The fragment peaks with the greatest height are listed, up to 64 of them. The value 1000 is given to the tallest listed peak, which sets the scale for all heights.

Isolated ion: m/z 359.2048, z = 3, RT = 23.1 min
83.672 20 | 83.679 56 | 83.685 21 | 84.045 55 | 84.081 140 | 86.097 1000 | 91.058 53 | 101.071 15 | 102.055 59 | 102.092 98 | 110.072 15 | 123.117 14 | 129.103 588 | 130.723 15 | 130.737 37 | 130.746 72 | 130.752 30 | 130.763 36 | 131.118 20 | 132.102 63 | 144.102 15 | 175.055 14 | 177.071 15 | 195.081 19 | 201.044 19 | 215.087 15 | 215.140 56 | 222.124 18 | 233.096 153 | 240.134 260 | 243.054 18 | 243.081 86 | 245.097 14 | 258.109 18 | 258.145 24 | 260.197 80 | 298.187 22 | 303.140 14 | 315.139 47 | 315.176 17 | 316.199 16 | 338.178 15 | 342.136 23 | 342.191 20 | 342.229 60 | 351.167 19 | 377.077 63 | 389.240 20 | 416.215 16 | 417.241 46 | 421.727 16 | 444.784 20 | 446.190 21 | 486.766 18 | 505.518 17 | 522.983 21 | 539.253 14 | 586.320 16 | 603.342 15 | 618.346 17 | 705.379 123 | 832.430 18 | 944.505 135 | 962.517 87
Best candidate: IEKSTQEKL (confidence 99%)
Error: +0.4 ppm | Intensity explained: 46% | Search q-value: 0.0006 | Protein: Serine/threonine-protein kinase tousled-like 1 (TLK1, Q9UKI8) | Protein positions: 279-287 | Protein's organism: Homo sapiens | Measured neutral mass: 1074.593 Da | Residues whose order the peaks leave open: T5-Q6
Assignments: 86.097 is imm(L/I) | 84.081 is imm(K-NH3) | 944.505 is b8 | 705.379 is y6 | 962.517 is y8 | 260.197 is y2 | 132.102 is y1 | 102.055 is imm(E) | 215.140 is a2 | 84.045 is imm(E-H2O) | 417.241 is y7²⁺ | 446.190 is int(STQE) | 389.240 is y3 | 618.346 is y5 | 101.071 is imm(Q)

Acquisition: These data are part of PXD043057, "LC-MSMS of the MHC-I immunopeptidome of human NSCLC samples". Sampled organism(s): Homo sapiens. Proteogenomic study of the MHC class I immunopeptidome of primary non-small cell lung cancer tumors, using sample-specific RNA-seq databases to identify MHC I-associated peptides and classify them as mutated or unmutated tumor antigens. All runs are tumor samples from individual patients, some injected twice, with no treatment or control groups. Recorded for this sample: material: lung tumor tissue; clinical group: non-small cell lung carcinoma; extract: MHC class I immunoprecipitation (W6/32), eluted peptides. Digestion enzyme: none used. Instrument = orbitrap.